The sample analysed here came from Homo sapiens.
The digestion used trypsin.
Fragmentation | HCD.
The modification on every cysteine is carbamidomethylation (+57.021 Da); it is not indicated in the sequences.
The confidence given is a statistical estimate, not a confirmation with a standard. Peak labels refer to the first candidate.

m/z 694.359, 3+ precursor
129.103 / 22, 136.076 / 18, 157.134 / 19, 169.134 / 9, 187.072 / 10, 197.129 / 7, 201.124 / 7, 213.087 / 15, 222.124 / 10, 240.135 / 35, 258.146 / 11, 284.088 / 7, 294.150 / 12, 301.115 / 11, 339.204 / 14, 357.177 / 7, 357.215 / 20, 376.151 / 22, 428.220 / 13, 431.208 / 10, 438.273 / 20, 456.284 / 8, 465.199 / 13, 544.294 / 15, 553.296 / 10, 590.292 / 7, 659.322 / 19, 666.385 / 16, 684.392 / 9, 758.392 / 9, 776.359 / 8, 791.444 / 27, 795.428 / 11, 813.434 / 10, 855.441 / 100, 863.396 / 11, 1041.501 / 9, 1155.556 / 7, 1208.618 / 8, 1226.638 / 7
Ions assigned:
y2: 294.150
y3: 431.208
y4: 544.294
y5: 659.322
y6: 758.392
y7: 855.441
y7(2+): 428.220
y9: 1041.501
y10: 1155.556
b2: 258.146
b3: 357.215
b4: 456.284
b6: 684.392
b7: 813.434
b11: 1226.638
y1-H2O: 129.103
y7-CH4SO: 791.444
b2-H2O: 240.135
b3-H2O: 339.204
b4-H2O: 438.273
b5-H2O: 553.296
b6-H2O: 666.385
b7-H2O: 795.428
b11-H2O: 1208.618
PV-CO internal: 169.134
GE internal: 187.072
PV internal: 197.129
NGE internal: 301.115
ELN internal: 357.177
Peptide candidates: {"EKVVDIELNGEPVDLHM[Oxidation]K": "secure"}
Matched intensity: 77%; Backbone bonds with an ion: 13 of 17; From protein: Phosphatidate phosphatase LPIN3 (LPIN3, Q9BQK8); Protein positions: 62-79; Precursor neutral mass: 2080.055 Da